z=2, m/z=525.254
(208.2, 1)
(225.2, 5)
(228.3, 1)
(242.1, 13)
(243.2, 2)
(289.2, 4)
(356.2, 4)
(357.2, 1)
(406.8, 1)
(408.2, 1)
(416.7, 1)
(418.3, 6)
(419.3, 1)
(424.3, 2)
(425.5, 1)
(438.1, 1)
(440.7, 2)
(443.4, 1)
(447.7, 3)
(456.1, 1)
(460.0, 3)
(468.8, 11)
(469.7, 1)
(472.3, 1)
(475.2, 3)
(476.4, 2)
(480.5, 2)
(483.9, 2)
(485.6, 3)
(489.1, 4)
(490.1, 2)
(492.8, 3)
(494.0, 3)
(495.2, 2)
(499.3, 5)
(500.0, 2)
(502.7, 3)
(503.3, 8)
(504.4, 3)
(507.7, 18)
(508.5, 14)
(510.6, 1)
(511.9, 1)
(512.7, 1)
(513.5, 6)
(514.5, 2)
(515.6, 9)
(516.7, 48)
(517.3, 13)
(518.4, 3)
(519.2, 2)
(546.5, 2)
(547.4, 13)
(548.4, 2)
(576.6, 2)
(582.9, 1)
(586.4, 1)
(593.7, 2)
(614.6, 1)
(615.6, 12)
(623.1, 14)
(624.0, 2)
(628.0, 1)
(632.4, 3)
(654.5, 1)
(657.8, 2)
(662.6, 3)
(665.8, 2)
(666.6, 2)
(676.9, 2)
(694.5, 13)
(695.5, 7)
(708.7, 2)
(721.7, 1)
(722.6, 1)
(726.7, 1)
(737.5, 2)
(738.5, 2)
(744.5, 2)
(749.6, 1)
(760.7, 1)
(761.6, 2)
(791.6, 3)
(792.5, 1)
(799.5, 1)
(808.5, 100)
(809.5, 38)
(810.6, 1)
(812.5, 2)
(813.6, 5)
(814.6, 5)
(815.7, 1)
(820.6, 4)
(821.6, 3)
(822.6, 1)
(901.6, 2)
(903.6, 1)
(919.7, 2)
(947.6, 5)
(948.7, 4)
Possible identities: {"LQNFEENR": "99%"}
Formula: C44H68N14O16 | Theoretical neutral mass: 1048.4938 Da | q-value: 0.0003 | Observed mass: 1048.493 Da
Labelled peaks:
225.2  b2-NH3
242.1  b2
289.2  y2
356.2  b3
357.2  b3 isotope
418.3  y3
419.3  y3 isotope
468.8  y7++
503.3  b4
504.4  b4 isotope
516.7  p-H2O++
547.4  y4
548.4  y4 isotope
632.4  b5
694.5  y5
695.5  y5 isotope
808.5  y6
809.5  y6 isotope

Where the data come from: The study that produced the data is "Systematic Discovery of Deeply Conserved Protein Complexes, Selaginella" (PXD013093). The sample was sourced from Selaginella moellendorffii. Experimental condition: run type: fraction series; material: green tissue; extract: native protein extract, size exclusion chromatography; fraction: SEC fraction 30. The proteins underwent trypsin digestion. The measurements were made on Orbitrap Fusion Lumos. Fragment tolerance: 0.5 m/z.